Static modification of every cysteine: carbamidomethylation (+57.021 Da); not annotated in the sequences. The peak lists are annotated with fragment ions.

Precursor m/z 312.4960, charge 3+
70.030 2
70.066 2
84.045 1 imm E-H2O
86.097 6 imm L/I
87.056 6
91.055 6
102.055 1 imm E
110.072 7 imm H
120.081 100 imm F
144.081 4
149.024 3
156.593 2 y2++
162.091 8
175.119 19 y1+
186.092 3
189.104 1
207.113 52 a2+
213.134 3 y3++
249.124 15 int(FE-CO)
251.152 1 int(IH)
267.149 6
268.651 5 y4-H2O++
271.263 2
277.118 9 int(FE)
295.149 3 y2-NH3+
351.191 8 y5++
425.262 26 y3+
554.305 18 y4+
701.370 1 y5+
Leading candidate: SFFEIHR
Confidence in the match: 99%
PTMs: none
Formula: C44H62N12O11
Monoisotopic mass: 934.4661 Da
Precursor mass error: +0.1 ppm

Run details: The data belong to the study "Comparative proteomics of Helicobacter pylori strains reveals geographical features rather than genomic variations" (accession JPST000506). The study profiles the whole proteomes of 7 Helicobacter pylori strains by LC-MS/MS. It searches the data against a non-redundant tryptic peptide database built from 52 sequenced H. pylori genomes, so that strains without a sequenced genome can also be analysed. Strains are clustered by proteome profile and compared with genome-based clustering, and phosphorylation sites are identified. Conditions of this sample: organism: Helicobacter pylori. Peptides were generated by digestion with trypsin.